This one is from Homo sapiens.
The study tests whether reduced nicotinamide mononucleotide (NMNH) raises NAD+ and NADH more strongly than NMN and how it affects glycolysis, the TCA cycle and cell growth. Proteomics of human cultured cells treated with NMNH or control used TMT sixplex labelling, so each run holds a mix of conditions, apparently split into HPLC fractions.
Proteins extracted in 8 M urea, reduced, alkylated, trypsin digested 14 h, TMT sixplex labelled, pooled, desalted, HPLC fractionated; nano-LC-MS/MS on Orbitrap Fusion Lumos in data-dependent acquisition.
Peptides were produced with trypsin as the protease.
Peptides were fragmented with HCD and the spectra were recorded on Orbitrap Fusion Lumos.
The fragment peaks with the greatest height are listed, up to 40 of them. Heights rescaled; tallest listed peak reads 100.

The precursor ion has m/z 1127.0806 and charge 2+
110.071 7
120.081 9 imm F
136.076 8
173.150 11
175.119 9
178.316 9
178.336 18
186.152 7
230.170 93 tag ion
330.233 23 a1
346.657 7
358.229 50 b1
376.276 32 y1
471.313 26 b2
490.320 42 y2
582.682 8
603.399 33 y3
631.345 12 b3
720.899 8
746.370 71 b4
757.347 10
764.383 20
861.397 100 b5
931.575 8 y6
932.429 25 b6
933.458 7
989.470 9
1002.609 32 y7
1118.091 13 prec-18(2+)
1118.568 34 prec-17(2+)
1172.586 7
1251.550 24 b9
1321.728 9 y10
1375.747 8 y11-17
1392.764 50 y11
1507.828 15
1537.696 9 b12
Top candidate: (tmt)-QLC(cam)DN(deam)AGFDATNILNK(tmt)
Match confidence: secure, 99%
Modified residues: a TMT 6/10/11-plex tag on the N-terminus, carbamidomethylation on C3, deamidation on N5 and a TMT 6/10/11-plex tag on K16 | Formula: C91[13C]8H159N23[15N]2O32S | Calculated monoisotopic mass: 2252.1513 Da | Explained intensity: 81% | Bonds covered: 12 of 15 | Source protein: T-complex protein 1 subunit eta (CCT7, Q99832) | Residues: 448-463 | Species: Homo sapiens | Order not shown by the fragments: G7-D9, T11-N12